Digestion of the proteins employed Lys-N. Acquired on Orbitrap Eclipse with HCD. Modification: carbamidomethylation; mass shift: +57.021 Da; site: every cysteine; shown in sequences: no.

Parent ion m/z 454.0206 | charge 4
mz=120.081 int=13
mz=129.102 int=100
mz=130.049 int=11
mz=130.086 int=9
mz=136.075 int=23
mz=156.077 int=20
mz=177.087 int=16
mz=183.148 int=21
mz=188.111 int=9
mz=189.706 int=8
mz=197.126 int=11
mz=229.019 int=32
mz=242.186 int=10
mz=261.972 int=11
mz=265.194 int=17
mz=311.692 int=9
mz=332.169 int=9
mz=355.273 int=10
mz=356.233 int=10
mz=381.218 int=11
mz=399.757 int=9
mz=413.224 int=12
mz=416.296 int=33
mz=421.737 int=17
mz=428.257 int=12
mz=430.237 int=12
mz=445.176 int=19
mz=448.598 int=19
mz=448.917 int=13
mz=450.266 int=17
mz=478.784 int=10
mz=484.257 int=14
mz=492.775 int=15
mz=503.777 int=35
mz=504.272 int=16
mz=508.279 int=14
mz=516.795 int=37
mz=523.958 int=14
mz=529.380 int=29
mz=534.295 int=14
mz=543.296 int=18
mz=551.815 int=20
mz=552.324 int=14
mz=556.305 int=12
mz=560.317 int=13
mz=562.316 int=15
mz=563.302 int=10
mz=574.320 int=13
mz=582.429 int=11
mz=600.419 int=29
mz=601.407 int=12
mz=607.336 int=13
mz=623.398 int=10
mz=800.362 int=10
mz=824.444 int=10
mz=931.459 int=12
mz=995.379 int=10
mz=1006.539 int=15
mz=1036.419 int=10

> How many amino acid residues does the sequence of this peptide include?
It contains 15 residues.

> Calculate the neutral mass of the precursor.
The neutral mass is 1812.053 Da, from (m/z − 1.00728) × 4.

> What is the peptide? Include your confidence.
KVQTRLEETQALLRK, probability 0.99

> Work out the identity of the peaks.
y1-H2O (129.10); y1-NH3 (130.09); y4++ (265.19); b3 (356.23); y3 (416.30); b7++ (428.26); b8-NH3++ (484.26); b8++ (492.78); y4 (529.38); b9-H2O++ (534.30); b9++ (543.30); y5 (600.42); b10++ (607.34)

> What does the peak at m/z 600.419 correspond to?
It is y5 at m/z 600.419: the last 5 residues (ALLRK), charge 1+.

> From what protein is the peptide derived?
Dynactin subunit 1 (DCTN1, Q14203), residues 993 to 1007.

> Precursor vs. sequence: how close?
Calculated m/z: 454.0218; error: -2.7 ppm.

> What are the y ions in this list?
y3, y4 and y5.